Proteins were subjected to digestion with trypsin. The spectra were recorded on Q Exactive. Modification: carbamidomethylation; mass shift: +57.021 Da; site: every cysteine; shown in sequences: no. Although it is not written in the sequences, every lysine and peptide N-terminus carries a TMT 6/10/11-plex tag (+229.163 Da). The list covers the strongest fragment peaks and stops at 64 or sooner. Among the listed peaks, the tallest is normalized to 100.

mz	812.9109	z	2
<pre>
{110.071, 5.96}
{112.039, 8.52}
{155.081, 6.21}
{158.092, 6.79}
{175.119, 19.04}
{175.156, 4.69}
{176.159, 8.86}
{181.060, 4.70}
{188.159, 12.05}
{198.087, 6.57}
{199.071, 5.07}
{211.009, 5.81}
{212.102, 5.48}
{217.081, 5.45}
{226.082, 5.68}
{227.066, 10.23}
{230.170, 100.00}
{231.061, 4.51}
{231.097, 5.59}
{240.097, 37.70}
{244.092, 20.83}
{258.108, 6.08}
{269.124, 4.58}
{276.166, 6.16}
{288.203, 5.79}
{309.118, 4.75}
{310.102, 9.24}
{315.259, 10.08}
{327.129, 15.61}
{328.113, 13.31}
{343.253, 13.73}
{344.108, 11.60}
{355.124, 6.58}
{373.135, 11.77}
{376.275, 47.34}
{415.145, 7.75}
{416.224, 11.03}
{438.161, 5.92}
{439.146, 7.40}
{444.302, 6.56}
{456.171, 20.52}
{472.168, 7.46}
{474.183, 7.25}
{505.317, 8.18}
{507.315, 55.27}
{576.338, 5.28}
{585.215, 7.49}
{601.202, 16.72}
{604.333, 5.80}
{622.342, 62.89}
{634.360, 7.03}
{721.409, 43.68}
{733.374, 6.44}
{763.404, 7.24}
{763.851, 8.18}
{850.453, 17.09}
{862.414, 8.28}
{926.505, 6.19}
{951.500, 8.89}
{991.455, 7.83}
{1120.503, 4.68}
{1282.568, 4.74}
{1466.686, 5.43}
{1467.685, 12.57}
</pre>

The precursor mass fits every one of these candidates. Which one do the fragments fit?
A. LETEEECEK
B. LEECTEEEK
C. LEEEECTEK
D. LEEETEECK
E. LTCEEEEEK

Option E.

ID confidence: confident, 99%
Annotation: tag ion (230.170), y1 (376.275), b1 (343.253), a1 (315.259), b5 (862.414), y2 (505.317), b6 (991.455), y4 (763.404), y3 (634.360), b2 (444.302), b4 (733.374), b3 (604.333), a3 (576.338), y8 (1282.568), b7 (1120.503)